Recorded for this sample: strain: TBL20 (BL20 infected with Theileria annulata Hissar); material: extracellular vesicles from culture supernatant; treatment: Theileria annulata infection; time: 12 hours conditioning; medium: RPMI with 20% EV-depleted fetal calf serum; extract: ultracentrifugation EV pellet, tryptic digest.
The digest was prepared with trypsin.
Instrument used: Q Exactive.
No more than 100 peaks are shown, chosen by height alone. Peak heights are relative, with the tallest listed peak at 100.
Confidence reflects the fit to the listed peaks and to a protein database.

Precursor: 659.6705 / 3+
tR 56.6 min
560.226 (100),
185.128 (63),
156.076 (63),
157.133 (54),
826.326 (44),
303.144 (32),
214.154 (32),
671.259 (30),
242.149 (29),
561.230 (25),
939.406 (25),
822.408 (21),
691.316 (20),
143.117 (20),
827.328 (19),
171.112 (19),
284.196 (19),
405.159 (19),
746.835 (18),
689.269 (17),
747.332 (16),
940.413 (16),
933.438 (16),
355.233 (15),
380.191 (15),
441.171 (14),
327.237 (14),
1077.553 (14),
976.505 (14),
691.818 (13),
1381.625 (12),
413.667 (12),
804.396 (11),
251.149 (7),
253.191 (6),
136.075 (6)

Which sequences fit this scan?
LALGLQGTNGIIHEPC[Carbamidomethyl]FH
Reliability: firm
Runners-up: nothing close

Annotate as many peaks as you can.
156.076: y_1; 303.144: y_2; 560.226: y_4; 689.269: y_5; 826.326: y_6; 413.667: y_6²⁺; 939.406: y_7; 1381.625: y_12; 691.316: y_12²⁺; 185.128: b_2; 355.233: b_4; 671.259: y_5-H2O; 746.835: y_13-NH3²⁺; 157.133: a_2; 327.237: a_4; 143.117: internal-LG-CO; 171.112: internal-LG; 214.154: internal-LQ-CO; 242.149: internal-LQ; 251.149: internal-IH; 284.196: internal-LGL; 380.191: internal-IHE; 405.159: internal-PC[Carbamidomethyl]F; 561.230: y_4 13C; 691.818: y_12²⁺ 13C; 747.332: y_13-NH3²⁺ 13C; 827.328: y_6 13C; 940.413: y_7 13C

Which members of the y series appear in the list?
y1, y2, y4, y5, y6, y7 and y12.

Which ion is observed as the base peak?
What appears at m/z 560.226 is y_4, namely the last 4 residues (PCFH), charge 1+.

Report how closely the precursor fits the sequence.
We calculate m/z 659.6719, so the error is -2.1 ppm.

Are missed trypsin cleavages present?
Missed sites: 0.